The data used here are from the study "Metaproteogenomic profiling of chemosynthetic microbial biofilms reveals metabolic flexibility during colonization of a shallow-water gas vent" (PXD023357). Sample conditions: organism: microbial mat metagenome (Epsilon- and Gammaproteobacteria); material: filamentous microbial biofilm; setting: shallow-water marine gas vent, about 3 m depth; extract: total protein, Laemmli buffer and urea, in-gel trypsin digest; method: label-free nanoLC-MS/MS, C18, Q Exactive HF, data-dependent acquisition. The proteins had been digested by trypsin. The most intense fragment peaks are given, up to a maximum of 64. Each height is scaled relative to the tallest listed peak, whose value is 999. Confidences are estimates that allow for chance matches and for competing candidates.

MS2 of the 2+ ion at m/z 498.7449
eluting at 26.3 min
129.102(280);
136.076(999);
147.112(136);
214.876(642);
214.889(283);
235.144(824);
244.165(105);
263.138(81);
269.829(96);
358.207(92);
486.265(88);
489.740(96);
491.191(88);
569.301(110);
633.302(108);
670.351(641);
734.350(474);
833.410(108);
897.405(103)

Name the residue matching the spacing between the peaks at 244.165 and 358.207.
Gap: 114.042 | Match: asparagine (N) | Residue mass: 114.043

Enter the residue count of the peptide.
A total of 8 residues.

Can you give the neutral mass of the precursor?
995.475 Da, which is the difference m/z − 1.00728 multiplied by 2.

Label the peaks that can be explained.
ion	m/z
y1-H2O	129.102
imm Y	136.076
y1	147.112
a2	235.144
y2	244.165
b2	263.138
y3	358.207
y4	486.265
precursor-H2O++	489.740
internal TM[Oxidation]QN	491.191
y5-CH4SO	569.301
y5	633.302
y6-CH4SO	670.351
y6	734.350
y7-CH4SO	833.410
y7	897.405

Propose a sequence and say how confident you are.
VYTM[Oxidation]QNPK
Match confidence: confident
Runners-up: nothing close

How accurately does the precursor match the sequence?
Using the theoretical m/z of 498.7446, one obtains an error of +0.6 ppm.